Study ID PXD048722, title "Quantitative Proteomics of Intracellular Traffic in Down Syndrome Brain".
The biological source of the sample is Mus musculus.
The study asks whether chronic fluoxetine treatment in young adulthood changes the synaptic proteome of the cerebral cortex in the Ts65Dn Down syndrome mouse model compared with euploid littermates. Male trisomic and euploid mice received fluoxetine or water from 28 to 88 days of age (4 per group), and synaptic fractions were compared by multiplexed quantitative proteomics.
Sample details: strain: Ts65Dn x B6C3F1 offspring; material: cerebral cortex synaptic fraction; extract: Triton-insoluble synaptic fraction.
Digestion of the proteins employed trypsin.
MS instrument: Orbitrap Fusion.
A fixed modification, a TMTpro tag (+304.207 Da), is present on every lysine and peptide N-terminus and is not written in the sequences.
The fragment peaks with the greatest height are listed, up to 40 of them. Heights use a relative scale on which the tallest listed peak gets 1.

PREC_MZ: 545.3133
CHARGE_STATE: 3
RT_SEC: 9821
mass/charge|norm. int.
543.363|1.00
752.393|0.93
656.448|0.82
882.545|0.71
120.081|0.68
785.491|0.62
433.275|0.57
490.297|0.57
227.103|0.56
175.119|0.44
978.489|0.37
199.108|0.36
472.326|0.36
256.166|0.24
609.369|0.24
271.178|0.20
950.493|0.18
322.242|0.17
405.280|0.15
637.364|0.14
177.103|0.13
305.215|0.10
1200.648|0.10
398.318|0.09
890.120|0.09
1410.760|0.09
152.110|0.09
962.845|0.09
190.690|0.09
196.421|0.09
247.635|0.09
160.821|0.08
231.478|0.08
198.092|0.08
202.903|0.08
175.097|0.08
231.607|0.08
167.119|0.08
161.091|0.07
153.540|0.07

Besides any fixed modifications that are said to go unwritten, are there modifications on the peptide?
The answer is no.

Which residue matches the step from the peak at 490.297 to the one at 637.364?
The gap is 147.067, which matches phenylalanine (F), residue mass 147.068.

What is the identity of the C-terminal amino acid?
It is arginine (R).

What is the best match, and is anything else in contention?
QGFDPEIAALIR (confidence 99%)

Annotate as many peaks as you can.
[(175.119, "y_1"), (472.326, "y_4"), (543.363, "y_5"), (656.448, "y_6"), (785.491, "y_7"), (882.545, "y_8"), (433.275, "b_1"), (490.297, "b_2"), (637.364, "b_3"), (752.393, "b_4"), (978.489, "b_6"), (271.178, "y_2-NH3"), (405.280, "a_1"), (609.369, "a_3"), (950.493, "a_6"), (199.108, "int(PE-CO)"), (227.103, "int(PE)"), (256.166, "int(IAA)"), (120.081, "imm(F)"), (305.215, "intact tag")]

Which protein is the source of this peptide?
Transmembrane protein 178B (Tmem178b, A0A5F8MQ13), residues 115 to 126.

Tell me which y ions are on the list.
y1, y4, y5, y6, y7 and y8.

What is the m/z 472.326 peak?
m/z 472.326 is identified as y_4, representing the last 4 residues (ALIR), charge 1+.